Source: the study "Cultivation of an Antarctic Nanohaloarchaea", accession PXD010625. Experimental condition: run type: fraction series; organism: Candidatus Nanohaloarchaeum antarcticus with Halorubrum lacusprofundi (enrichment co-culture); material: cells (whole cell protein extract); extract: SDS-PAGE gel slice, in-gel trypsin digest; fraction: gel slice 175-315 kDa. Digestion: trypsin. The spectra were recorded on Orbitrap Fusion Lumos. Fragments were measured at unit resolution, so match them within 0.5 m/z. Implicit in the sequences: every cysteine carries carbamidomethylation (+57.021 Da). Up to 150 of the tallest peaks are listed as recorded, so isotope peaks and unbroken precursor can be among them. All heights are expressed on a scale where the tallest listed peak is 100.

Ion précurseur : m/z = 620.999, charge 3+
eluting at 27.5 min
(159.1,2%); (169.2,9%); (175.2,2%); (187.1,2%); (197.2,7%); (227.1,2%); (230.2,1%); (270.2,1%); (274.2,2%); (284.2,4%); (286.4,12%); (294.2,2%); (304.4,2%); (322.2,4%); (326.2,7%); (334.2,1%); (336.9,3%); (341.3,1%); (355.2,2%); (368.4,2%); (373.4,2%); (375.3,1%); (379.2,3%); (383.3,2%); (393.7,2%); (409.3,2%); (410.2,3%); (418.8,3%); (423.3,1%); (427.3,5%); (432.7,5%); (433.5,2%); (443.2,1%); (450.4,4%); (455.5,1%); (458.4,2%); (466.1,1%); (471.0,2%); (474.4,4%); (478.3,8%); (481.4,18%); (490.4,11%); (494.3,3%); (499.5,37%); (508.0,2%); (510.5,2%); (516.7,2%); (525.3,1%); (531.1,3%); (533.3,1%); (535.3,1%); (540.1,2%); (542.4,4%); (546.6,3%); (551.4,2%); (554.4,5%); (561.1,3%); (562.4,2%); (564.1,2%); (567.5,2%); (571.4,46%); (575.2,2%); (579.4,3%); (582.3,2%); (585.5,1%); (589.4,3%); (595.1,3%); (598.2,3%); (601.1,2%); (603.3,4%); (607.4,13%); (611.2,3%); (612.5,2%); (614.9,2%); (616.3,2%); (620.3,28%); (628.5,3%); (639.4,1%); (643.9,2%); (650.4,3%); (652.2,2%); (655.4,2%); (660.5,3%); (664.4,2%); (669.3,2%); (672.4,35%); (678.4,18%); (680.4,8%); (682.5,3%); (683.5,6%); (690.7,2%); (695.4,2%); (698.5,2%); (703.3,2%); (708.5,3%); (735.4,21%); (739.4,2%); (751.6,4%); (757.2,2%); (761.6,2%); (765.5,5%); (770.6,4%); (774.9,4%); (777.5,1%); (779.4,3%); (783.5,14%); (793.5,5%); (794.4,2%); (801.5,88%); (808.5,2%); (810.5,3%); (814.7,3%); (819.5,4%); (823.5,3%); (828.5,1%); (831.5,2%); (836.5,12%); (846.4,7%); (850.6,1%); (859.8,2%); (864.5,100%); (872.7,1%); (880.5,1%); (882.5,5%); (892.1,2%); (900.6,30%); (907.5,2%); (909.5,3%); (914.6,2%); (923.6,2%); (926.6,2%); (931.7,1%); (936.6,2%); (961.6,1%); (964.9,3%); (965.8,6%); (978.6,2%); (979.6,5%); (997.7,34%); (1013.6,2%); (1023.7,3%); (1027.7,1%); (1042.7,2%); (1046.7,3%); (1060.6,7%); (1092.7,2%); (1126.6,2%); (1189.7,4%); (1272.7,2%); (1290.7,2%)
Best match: LAHGVEAGEPVETPTVVR
Estimated probability: 0.99
Close rivals: none close
PTMs: none
Chemical formula: C81H133N23O27
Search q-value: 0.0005
Precursor neutral mass: 1859.975 Da
Order taken from the database: L1-H3, V16-R18
What each peak is:
286.4	y(5) 2+
322.2	b(3)
373.4	y(3)
379.2	b(4)
432.7	b(9) 2+
474.4	y(4)
478.3	b(5)
481.4	b(10) 2+
490.4	y(9)-H2O 2+
499.5	y(9) 2+
554.4	y(5)-NH3
571.4	y(5)
589.4	b(6)-H2O
607.4	b(6)
672.4	y(6)
678.4	b(7)
735.4	b(8)
770.6	y(15) 2+
783.5	y(7)-H2O
801.5	y(7)
846.4	b(9)-H2O
864.5	b(9)
900.6	y(8)
997.7	y(9)
1060.6	b(11)
1189.7	b(12)
1272.7	b(13)-H2O
1290.7	b(13)